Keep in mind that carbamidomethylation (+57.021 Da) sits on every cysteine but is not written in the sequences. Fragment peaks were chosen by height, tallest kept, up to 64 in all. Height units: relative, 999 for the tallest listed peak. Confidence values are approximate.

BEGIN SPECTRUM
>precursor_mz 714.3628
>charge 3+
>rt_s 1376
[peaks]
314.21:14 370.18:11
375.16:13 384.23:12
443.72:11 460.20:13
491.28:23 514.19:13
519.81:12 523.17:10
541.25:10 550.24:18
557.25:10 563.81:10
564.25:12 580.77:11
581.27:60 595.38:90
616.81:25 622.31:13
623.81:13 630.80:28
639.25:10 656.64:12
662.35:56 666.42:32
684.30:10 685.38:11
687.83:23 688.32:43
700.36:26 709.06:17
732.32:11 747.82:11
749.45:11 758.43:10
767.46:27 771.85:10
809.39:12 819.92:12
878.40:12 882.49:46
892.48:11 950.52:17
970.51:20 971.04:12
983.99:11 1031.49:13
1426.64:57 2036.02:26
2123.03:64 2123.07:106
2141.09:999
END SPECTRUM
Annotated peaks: 2141.09 = precursor | 595.38 = y5 | 882.49 = y8 | 666.42 = y6 | 767.46 = y7 | 491.28 = y9++ | 687.83 = b12++ | 970.51 = y17++ | 1031.49 = b9 | 809.39 = b15++ | 384.23 = y7++ | 580.77 = b10++ | 749.45 = y7-H2O | 983.99 = b18++
Top candidate: NSDSVRDKEEVDTAAHVIR, 0.90
Precursor error: +7.3 ppm; Intensity explained: 61%; Neutral mass: 2140.067 Da

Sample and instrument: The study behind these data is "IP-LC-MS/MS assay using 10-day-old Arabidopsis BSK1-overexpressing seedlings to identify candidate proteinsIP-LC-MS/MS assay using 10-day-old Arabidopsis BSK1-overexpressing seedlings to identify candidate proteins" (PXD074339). Sample: Arabidopsis thaliana. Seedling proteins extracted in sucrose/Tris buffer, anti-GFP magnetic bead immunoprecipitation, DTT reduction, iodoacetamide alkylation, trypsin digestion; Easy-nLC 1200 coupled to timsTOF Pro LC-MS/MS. Sample conditions: material: seedlings; time: 10 days; extract: anti-GFP immunoprecipitation. Enzyme used for proteolysis: trypsin. Instrument used: timsTOF Pro. Fragmentation used: CID.